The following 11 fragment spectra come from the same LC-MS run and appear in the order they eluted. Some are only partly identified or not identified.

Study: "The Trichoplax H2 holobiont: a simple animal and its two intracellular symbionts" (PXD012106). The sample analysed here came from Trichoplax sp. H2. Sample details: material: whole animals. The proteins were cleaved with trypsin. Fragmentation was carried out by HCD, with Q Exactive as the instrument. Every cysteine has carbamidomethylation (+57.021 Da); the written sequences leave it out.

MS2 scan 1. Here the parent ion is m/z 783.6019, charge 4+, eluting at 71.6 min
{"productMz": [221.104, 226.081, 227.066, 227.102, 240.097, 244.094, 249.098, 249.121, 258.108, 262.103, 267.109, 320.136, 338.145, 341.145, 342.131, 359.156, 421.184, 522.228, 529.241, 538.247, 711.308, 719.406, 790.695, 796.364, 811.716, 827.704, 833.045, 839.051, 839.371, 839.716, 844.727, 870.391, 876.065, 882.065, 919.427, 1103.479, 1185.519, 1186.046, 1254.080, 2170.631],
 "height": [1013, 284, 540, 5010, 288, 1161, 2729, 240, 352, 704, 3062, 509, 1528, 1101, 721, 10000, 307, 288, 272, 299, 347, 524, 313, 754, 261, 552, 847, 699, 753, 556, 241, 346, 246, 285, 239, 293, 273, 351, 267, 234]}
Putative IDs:
- EHATTAAQQHLVDQM[Oxidation]QHSVSGNQQEPEN isolated at M+1: 80%
- EHATTAAQQHLVDQM[Oxidation]QHSVSGN[Deamidated]QQEPEN: 5%
From protein: Receptor expression-enhancing protein (TRIADDRAFT_37376, B3RSD9) | Neutral mass: 3130.378 Da (M+1 peak)
Peak assignments, assuming the first: y2 = 262.103, y3 = 359.156, b2 = 267.109, b3 = 338.145, b10++ = 538.247, b22+++ = 796.364, b23+++ = 839.051, y2-H2O = 244.094, y3-H2O = 341.145, y3-NH3 = 342.131, b2-H2O = 249.098, b3-H2O = 320.136, b4-H2O = 421.184, b5-H2O = 522.228, b10-H2O++ = 529.241, b22-NH3++ = 1185.519, internal EP = 227.102, internal QE-H2O = 240.097, internal QE = 258.108

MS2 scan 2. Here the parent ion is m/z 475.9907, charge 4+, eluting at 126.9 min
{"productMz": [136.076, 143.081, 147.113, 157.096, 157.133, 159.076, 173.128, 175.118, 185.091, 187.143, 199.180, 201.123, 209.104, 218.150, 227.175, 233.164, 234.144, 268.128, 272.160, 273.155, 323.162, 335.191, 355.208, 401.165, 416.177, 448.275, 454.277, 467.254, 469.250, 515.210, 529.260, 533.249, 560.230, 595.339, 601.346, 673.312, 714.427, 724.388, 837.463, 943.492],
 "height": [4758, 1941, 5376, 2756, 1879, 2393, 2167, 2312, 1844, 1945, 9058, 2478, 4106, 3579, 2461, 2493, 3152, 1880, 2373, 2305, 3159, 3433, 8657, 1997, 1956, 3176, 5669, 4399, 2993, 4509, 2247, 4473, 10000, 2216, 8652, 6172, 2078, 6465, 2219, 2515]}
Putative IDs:
- SGKN[Deamidated]GDLPSTGGDIFVHAK: 90%
Modified residues: deamidation on N4 | Formula: C82H129N23O29 | Monoisotopic mass: 1899.9327 Da | Cleavages seen: 10 of 18 | From protein: Dyp-type peroxidase (TRIADDRAFT_20245, B3RLX2) | Neutral mass: 1899.934 Da
Peak assignments: y1 = 147.113, y2 = 218.150, y3 = 355.208, y4 = 454.277, y5 = 601.346, y5+++ = 201.123, y6 = 714.427, y9 = 943.492, b3 = 273.155, b6 = 560.230, b7 = 673.312, internal N[Deamidated]GDL = 401.165, internal KN[Deamidated]GD = 416.177, internal PSTGGD = 515.210

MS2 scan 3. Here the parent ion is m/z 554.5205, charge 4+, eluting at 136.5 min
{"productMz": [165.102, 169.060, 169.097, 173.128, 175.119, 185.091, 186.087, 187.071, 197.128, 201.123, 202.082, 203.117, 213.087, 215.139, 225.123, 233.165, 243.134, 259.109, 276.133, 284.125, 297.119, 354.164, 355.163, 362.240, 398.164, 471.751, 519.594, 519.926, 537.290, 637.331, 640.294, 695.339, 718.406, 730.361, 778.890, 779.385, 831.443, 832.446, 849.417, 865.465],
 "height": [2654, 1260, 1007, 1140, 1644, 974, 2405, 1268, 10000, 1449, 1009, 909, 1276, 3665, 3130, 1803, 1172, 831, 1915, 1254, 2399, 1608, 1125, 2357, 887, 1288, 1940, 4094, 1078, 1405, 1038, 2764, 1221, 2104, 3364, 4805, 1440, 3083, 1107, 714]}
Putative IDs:
- EIEGQTPADAEAHFLENSKK isolated at M+1: 60%
Neutral mass: 2214.053 Da (M+1 peak)
Peak assignments: y3 = 362.240, y6 = 718.406, y9++ = 537.290, y11++ = 637.331, y13++ = 730.361, y14++ = 778.890, y14+++ = 519.594, b2 = 243.134, b2-H2O = 225.123, b3-H2O = 354.164, b6-H2O = 640.294, a2 = 215.139, internal PAD = 284.125, internal PADA = 355.163, y14+++ 13C = 519.926, y14++ 13C = 779.385

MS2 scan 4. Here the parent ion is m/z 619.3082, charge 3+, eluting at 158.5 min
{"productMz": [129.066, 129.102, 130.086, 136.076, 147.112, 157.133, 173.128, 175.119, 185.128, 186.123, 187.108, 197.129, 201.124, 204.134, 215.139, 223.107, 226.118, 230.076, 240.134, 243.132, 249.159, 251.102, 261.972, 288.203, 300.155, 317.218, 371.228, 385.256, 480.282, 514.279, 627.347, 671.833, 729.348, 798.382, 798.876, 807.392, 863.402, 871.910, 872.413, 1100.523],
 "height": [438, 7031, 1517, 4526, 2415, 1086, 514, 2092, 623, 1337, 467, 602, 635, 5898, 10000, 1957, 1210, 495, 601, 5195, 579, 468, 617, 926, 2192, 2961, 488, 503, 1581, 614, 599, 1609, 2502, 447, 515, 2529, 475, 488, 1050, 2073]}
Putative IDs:
- IEGVN[Deamidated]NKNETEFYLGK: 90%
- IEGVNN[Deamidated]KNETEFYLGK: 5%
Too few site-determining ions to place the modification firmly.
Modified residues: deamidation on N5 | Formula: C82H126N20O29 | Monoisotopic mass: 1854.9000 Da | Cleavages seen: 11 of 15 | From protein: Large ribosomal subunit protein eL33 (TRIADDRAFT_35944, B3RTX8) | Neutral mass: 1854.903 Da
Peak assignments, assuming the first: y1 = 147.112, y2 = 204.134, y3 = 317.218, y4 = 480.282, y5 = 627.347, y11++ = 671.833, y12++ = 729.348, y14++ = 807.392, y15++ = 871.910, b2 = 243.132, b3 = 300.155, b10 = 1100.523, y1-H2O = 129.102, y1-NH3 = 130.086, y2-H2O = 186.123, y2-NH3 = 187.108, y14-H2O++ = 798.382, y14-NH3++ = 798.876, y15-NH3++ = 863.402, a2 = 215.139, internal N[Deamidated]N = 230.076, imm(Y) = 136.076

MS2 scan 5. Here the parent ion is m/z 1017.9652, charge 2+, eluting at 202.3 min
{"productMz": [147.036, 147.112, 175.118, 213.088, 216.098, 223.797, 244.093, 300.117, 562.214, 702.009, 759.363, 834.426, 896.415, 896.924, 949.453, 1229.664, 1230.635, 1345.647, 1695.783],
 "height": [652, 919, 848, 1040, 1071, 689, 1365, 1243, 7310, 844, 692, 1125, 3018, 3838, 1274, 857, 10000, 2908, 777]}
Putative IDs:
- NEPDSFDPAIN[Deamidated]SATTEAVR: 90%
Modified residues: deamidation on N11 | Formula: C85H131N23O35 | Monoisotopic mass: 2033.9178 Da | Cleavages seen: 6 of 18 | From protein: MAGUK p55 subfamily member 2 (TRIADDRAFT_63748, B3RRY4) | Neutral mass: 2033.916 Da
Peak assignments: y1 = 175.118, y8 = 834.426, y9 = 949.453, y12 = 1230.635, y13 = 1345.647, y17++ = 896.415, b2 = 244.093, a2 = 216.098, internal PD = 213.088, internal PDS = 300.117, internal PDSFD = 562.214, y17++ 13C = 896.924

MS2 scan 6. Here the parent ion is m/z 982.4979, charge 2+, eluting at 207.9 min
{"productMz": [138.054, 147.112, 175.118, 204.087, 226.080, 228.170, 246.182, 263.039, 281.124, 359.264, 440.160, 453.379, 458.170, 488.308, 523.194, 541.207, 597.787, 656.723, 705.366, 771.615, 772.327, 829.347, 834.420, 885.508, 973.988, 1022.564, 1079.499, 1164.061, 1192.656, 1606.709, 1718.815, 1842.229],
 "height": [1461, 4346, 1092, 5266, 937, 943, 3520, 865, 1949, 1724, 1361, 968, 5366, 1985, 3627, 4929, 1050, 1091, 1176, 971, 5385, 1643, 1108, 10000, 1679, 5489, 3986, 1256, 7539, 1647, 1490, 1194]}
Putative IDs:
- AN[Ammonia-loss]GMTTNVGIHPSNVEIVK: 70%
Neutral mass: 1962.981 Da
Peak assignments: y1 = 147.112, y2 = 246.182, y3 = 359.264, y4 = 488.308, y8 = 885.508, y9 = 1022.564, y11 = 1192.656, b3 = 226.080, b5 = 458.170, b8 = 772.327, b9 = 829.347, b11 = 1079.499, b17 = 1718.815, y2-H2O = 228.170, b5-H2O = 440.160, b6-H2O = 541.207, parent-NH3++ = 973.988

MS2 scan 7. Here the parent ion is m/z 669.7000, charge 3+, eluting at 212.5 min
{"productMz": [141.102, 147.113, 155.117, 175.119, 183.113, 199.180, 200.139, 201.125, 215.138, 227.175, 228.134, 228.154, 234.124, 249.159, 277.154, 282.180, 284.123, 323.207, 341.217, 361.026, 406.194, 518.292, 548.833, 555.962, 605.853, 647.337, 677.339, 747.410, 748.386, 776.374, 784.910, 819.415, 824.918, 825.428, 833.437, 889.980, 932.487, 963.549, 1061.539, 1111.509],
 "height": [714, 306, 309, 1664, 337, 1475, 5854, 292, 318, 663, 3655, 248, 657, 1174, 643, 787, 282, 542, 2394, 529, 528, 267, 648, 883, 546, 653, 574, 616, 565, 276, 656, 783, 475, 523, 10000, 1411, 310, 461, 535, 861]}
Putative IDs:
- NLIPNDENPPRVPIYVR isolated at M+1: 90%
Modified residues: none | Formula: C90H144N26O26 | Monoisotopic mass: 2005.0745 Da | Cleavages seen: 6 of 16 | From protein: NADPH--cytochrome P450 reductase (TRIADDRAFT_63169, B3RJK4) | Neutral mass: 2006.078 Da (M+1 peak)
Peak assignments: y1 = 175.119, y9++ = 548.833, y10++ = 605.853, y13++ = 784.910, y14++ = 833.437, y14+++ = 555.962, y15++ = 889.980, b2 = 228.134, b3 = 341.217, y14-NH3++ = 824.918, b3-H2O = 323.207, a2 = 200.139, internal LI-CO = 199.180, internal LI = 227.175, internal IY-CO = 249.159, internal IY = 277.154

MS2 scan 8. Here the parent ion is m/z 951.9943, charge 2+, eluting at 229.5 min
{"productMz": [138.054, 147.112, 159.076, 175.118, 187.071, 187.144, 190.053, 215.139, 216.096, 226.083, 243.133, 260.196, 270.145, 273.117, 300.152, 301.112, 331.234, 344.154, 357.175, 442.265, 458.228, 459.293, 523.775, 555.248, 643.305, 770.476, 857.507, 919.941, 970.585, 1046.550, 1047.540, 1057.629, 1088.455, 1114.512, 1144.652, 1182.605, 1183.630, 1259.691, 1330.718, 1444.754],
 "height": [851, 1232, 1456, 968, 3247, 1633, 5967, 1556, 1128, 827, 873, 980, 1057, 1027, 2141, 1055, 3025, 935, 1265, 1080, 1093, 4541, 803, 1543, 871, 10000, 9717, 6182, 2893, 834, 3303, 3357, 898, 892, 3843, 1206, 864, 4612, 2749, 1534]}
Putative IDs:
- DALGTNADSSLSPTIQAIK isolated at M+1: 99%
Modified residues: none | Formula: C80H136N22O31 | Monoisotopic mass: 1900.9742 Da | Cleavages seen: 15 of 18 | From protein: Delta-aminolevulinic acid dehydratase (TRIADDRAFT_20853, B3RN84) | Neutral mass: 1901.974 Da (M+1 peak)
Peak assignments: y1 = 147.112, y2 = 260.196, y3 = 331.234, y4 = 459.293, y7 = 770.476, y8 = 857.507, y9 = 970.585, y10 = 1057.629, y11 = 1144.652, y12 = 1259.691, y13 = 1330.718, y14 = 1444.754, b2 = 187.071, b3 = 300.152, b4 = 357.175, b5 = 458.228, b7 = 643.305, y4-NH3 = 442.265, b6-NH3 = 555.248, b12-H2O = 1114.512, a2 = 159.076, internal TI-CO = 187.144, internal TI = 215.139, internal TN = 216.096, internal GTN = 273.117, internal NAD = 301.112, internal GTNA = 344.154

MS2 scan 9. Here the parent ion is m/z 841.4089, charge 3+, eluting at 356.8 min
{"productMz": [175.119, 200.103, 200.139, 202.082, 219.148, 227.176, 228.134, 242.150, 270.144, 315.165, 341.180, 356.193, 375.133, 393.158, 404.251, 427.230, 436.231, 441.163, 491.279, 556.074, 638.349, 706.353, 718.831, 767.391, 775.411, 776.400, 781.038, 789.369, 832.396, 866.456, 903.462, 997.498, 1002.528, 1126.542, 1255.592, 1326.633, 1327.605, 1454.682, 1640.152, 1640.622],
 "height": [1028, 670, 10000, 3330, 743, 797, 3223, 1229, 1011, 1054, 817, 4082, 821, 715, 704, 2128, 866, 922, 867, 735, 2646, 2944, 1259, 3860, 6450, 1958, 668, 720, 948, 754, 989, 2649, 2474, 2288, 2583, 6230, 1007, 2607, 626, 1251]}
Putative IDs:
- EMNVM[Oxidation]DDITNLQVVQPIENFR isolated at M+1: 85%
Modified residues: oxidation on M5 | Formula: C107H173N29O37S2 | Monoisotopic mass: 2520.1989 Da | Cleavages seen: 6 of 20 | From protein: Small ribosomal subunit protein eS17 (TRIADDRAFT_37356, B3RRT8) | Neutral mass: 2521.205 Da (M+1 peak)
Peak assignments: y1 = 175.119, y3 = 436.231, y6 = 775.411, y7 = 903.462, y8 = 1002.528, b3 = 375.133

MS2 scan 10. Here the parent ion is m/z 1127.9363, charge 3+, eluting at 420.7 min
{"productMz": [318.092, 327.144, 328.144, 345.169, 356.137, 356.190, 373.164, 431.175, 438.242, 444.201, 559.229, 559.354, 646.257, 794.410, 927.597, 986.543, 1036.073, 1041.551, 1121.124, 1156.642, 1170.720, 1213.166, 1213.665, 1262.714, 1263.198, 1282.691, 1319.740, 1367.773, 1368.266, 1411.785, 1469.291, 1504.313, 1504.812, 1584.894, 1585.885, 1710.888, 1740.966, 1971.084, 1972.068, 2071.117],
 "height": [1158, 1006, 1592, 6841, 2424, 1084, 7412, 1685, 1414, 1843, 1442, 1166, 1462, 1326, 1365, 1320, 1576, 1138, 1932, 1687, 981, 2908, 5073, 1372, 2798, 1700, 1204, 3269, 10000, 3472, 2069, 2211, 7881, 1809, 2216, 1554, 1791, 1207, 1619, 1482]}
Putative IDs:
- WWADSPLVN[Deamidated]AAVVTEGVGLEDKDILAAGLLTR isolated at M+1: 80%
- WWADSPLVNAAVVTEGVGLEDKDILAAGLLTR isolated at M+2: 10%
Deamidation and a 13C precursor both add about 1 Da.
From protein: Peptidase M16 N-terminal domain-containing protein (TRIADDRAFT_53663, B3RPU3) | Neutral mass: 3380.787 Da (M+1 peak)
Peak assignments, assuming the first: y5 = 559.354, y9 = 927.597, y11 = 1170.720, y15 = 1584.894, y17 = 1740.966, y19 = 1971.084, y24++ = 1213.665, y25++ = 1263.198, y26++ = 1319.740, y27++ = 1368.266, y28++ = 1411.785, y29++ = 1469.291, y30++ = 1504.812, b2 = 373.164, b3 = 444.201, b4 = 559.229, b5 = 646.257, a2 = 345.169, y15 13C = 1585.885

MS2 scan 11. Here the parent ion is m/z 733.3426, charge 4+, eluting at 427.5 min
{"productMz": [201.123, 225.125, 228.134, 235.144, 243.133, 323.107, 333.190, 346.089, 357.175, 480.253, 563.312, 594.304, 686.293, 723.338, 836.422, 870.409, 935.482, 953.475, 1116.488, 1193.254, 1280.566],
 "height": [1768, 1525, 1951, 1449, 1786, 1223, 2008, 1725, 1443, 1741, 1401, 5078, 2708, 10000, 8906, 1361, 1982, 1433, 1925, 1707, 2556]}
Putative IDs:
- NLEEEALADMYVSAIDDDVLENFWK isolated at M+1: 99%
Modified residues: none | Formula: C130H193N29O46S | Monoisotopic mass: 2928.3375 Da | Cleavages seen: 12 of 24 | From protein: glutathione transferase (TRIADDRAFT_63522, B3RM22) | Neutral mass: 2929.341 Da (M+1 peak)
Peak assignments: y2 = 333.190, y3 = 480.253, y4 = 594.304, y5 = 723.338, y6 = 836.422, y7 = 935.482, y10 = 1280.566, b2 = 228.134, b3 = 357.175, b6 = 686.293, b8 = 870.409, b10 = 1116.488, internal LE = 243.133